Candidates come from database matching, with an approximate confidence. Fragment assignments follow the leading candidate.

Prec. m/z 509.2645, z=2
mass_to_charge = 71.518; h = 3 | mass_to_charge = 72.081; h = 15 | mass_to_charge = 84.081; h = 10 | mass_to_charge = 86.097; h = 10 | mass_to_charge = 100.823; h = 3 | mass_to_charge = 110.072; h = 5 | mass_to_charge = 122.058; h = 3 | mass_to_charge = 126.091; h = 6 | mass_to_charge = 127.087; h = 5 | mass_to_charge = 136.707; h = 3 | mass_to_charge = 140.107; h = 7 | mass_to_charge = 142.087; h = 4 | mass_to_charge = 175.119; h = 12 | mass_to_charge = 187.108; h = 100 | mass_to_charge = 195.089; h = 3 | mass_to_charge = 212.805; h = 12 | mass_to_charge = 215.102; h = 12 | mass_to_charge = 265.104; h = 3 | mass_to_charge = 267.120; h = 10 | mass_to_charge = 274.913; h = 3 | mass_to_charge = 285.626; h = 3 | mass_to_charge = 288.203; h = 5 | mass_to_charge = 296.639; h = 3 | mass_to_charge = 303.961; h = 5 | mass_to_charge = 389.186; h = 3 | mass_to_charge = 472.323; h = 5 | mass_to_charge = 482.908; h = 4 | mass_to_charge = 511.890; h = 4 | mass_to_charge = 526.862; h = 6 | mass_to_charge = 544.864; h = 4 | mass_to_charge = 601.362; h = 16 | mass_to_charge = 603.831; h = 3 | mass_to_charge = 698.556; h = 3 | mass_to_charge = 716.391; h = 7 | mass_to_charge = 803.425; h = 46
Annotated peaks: [(175.119, "y1"), (288.203, "y2"), (472.323, "y3"), (601.362, "y4"), (716.391, "y5"), (803.425, "y6"), (215.102, "b2"), (187.108, "a2"), (72.081, "V immonium"), (86.097, "L/I immonium")]
Ranking:
* DVSDEK(prop)LR: 90%
Modified residues: propionylation on K6
Molecular formula: C42H72N12O17
Calculated mass: 1016.5138 Da
Share of listed intensity explained: 66%
Cleavages seen: 6 of 7
Protein match: Citrate synthase, mitochondrial (Cs, Q9CZU6)
Neutral mass: 1016.514 Da

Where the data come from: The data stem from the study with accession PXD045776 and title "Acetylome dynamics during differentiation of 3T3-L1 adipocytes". Derived from Mus musculus. Conditions of this sample: strain: 3T3-L1; material: differentiating adipocyte cells; extract: acetyl-lysine peptide immunoaffinity enrichment. Protein digestion was performed with trypsin. MS/MS acquired on Q Exactive HF.